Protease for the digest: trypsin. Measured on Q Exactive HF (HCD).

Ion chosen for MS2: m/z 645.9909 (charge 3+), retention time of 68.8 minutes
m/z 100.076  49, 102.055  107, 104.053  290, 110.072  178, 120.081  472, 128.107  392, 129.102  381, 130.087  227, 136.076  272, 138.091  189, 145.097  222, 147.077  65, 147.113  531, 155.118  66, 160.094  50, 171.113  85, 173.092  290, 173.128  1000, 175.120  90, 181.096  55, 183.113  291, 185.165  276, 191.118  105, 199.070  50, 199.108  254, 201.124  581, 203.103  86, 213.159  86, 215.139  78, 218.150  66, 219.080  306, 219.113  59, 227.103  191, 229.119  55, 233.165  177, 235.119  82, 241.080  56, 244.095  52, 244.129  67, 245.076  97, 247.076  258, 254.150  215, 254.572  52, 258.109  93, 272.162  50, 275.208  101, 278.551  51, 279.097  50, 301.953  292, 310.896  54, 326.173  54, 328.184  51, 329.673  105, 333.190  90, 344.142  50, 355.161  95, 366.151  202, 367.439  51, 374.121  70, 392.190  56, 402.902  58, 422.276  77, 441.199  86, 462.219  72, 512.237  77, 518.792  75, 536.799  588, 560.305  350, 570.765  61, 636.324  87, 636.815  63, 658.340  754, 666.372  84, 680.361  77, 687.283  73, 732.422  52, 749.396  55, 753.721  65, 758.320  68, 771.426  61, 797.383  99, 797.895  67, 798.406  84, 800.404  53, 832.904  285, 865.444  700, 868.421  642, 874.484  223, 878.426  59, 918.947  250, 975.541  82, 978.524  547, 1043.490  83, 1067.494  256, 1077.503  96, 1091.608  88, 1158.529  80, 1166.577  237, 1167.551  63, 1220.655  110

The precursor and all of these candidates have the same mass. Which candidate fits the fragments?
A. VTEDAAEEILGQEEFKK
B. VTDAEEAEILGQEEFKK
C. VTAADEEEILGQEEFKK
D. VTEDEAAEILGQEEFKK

Candidate C: VTAADEEEILGQEEFKK.

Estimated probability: 99%
Fragment ions:
a2	173.128
y7	865.444
y15^2	868.421
b2	201.124
y8	978.524
y1	147.113
Imm-F	120.081
y1-18	129.102
b2-18	183.113
y14^2	832.904
y16^2	918.947
y1-17	130.087
b3-18	254.150
y10	1220.655
Imm-E	102.055
y2	275.208
y13^2	797.383
internal-AAD	258.109
y9	1091.608
y5	680.361
y3	422.276
internal-DEE	374.121
internal-TAA	244.129
b3	272.162